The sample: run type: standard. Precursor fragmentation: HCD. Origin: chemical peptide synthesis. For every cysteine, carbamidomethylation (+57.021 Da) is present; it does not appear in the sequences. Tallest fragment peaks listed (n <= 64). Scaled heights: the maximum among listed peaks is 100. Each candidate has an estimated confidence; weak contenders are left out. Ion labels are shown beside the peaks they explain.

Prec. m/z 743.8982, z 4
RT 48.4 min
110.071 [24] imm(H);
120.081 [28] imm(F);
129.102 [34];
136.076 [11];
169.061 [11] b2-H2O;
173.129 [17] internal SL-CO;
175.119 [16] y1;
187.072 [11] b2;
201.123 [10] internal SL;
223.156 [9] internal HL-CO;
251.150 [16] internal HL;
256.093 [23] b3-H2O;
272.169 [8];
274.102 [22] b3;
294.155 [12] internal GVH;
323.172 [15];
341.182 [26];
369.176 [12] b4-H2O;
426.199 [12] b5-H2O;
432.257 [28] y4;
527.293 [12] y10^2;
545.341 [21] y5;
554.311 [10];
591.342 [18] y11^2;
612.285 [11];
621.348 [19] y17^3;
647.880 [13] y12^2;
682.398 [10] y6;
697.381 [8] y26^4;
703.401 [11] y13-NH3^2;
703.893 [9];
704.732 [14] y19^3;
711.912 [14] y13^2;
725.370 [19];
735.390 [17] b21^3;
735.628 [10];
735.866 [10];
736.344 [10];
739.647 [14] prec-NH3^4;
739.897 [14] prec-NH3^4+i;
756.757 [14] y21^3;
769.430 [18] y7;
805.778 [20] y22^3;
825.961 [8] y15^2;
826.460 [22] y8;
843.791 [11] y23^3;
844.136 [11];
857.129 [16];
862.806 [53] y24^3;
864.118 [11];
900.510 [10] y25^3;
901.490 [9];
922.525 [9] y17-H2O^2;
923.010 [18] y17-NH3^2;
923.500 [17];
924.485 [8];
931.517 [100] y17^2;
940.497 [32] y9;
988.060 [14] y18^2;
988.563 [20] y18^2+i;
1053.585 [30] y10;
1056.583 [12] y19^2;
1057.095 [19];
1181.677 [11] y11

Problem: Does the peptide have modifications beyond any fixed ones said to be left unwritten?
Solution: Negative.

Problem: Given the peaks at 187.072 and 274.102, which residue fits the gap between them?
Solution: A gap of 87.030 fits serine (S), residue mass 87.032.

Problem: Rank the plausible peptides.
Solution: EGSLGNFGVHLPNLDQLKLNGSHLGSLR
Confidence: 0.99